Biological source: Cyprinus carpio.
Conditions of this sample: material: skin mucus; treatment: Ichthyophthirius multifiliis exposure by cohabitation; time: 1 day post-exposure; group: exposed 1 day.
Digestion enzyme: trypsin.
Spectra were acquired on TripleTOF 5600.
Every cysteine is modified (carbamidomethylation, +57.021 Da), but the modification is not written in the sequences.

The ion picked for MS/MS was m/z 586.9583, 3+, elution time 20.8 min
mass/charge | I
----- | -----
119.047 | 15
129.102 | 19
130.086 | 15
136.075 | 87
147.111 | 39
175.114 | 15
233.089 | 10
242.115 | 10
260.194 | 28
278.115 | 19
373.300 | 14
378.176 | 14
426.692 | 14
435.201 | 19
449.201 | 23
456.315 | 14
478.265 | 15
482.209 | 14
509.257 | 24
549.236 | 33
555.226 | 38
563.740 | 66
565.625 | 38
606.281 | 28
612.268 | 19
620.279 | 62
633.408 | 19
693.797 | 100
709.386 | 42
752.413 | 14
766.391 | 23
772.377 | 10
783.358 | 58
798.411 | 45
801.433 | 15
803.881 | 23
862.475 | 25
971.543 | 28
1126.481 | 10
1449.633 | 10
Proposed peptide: YNDRPHNNDIM[Oxidation]LIK (prob. 99%)
Modifications: oxidation on M11; Formula: C75H119N23O24S; Mass error: +0.7 ppm; Share of listed intensity explained: 65%; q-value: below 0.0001; Observed mass: 1757.853 Da
Labelled peaks: 129.102 = y1-H2O | 130.086 = y1-NH3 | 136.075 = Imm-Y | 147.111 = y1 | 260.194 = y2 | 278.115 = b2 | 449.201 = b7²⁺ | 549.236 = b4 | 555.226 = b9-NH3²⁺ | 563.740 = b9²⁺ | 565.625 = p-CH4SO³⁺ | 620.279 = b10²⁺ | 633.408 = y5 | 693.797 = b11²⁺ | 783.358 = b6 | 798.411 = y13²⁺ | 862.475 = y7 | 1126.481 = b9